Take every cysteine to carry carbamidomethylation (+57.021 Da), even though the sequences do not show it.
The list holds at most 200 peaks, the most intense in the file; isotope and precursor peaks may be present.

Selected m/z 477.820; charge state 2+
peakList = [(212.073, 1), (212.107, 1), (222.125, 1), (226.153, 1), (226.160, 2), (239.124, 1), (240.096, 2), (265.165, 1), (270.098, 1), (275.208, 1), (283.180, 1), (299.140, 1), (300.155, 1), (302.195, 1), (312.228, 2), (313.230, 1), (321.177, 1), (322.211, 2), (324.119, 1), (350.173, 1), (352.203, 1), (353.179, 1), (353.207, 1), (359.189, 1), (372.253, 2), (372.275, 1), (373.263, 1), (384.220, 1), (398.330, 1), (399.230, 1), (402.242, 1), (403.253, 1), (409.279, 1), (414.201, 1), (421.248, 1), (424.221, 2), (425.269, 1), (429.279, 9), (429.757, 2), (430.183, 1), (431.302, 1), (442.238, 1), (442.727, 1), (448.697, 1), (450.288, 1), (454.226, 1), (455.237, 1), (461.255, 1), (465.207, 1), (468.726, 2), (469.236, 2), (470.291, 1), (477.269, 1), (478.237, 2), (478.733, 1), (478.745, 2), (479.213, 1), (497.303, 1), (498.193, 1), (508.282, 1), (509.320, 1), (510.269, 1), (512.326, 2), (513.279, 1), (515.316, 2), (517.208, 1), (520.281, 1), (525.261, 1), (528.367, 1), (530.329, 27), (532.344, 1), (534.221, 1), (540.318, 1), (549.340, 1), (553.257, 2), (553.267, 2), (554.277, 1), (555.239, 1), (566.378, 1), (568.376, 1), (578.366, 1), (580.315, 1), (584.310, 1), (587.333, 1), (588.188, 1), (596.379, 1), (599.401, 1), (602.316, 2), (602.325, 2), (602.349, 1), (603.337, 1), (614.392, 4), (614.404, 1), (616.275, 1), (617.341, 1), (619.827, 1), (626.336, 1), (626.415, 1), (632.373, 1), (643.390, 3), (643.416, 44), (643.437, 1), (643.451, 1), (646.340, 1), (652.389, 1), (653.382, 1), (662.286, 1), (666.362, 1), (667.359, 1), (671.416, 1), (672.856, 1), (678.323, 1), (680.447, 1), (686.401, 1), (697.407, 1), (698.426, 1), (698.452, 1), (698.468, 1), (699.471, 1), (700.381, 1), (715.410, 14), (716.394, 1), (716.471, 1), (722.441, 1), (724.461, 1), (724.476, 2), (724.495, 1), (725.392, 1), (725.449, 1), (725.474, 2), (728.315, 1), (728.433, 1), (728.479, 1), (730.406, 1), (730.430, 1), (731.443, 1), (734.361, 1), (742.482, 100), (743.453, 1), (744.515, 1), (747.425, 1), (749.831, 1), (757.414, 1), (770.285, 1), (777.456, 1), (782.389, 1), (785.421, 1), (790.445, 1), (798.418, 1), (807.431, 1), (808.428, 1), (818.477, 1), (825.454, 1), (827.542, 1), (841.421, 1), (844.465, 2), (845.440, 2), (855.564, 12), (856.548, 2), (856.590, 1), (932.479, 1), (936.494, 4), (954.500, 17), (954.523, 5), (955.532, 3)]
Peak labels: PK internal at 226.153 | y2 at 275.208 | b3 at 312.228 | b3 isotope at 313.230 | y6 2+ at 322.211 | y4 at 429.279 | y5 at 530.329 | y6 at 643.416 | y7-H2O at 724.476 | y7-NH3 at 725.449 | y7 at 742.482 | y8 at 855.564
Putative peptide: VIVITGPKK - 0.99
Modified residues: none; Backbone bonds with an ion: 6 of 8; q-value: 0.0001; Order not fixed by the main ion series: G6-P7

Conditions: In terms of species, the sample is from Chryseobacterium nematophagum. Digestion protease: trypsin. For these measurements the instrument was timsTOF HT.